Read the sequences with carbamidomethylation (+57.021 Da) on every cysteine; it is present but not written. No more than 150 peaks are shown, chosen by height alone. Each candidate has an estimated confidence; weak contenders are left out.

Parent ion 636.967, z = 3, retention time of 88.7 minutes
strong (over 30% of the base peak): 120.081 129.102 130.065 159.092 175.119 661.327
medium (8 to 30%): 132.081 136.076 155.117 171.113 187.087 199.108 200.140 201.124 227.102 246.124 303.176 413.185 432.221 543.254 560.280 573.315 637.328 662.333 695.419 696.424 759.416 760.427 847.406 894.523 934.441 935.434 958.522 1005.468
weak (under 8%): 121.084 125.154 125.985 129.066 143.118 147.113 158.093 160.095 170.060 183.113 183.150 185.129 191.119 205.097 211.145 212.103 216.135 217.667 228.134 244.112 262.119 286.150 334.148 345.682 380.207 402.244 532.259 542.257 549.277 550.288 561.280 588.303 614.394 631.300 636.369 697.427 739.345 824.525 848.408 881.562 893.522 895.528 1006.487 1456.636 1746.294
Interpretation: ESKPEWFASWTQEQR - 0.99
Monoisotopic mass: 1907.8802 Da
Explained intensity: 51%
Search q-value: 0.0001
Protein: Periplasmic oligopeptide-binding protein OppA (oppA, B4EXB0)
Position in protein: 354-368
Residues whose order the peaks leave open: E1-F7
Ion assignments: F immonium at 120.081; W immonium at 159.092; y5 at 661.327; y1 at 175.119; y4 at 560.280; y2 at 303.176; y7 at 934.441; internal PE at 227.102; y6 at 847.406; y5 isotope at 662.333; internal PEW at 413.185; internal PE-CO at 199.108; y3 at 432.221; y8 at 1005.468; y4-NH3 at 543.254; y1-NH3 at 158.093; y6 isotope at 848.408; b12++ at 739.345; W immonium isotope at 160.095; F immonium isotope at 121.084; y4 isotope at 561.280; y2-NH3 at 286.150; internal SK at 216.135

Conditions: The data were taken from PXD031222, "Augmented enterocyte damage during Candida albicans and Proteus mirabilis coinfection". The study's record names Candida albicans and Proteus mirabilis HI4320. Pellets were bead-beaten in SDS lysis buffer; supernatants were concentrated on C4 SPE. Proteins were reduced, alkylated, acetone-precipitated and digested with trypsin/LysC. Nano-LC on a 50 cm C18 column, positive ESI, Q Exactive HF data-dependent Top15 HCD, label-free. Recorded for this sample: strain: HI4320; medium: KBM cell culture medium; treatment: none (unconditioned medium); time: 5 h. Protein digestion was performed with trypsin. The instrument was Q Exactive HF.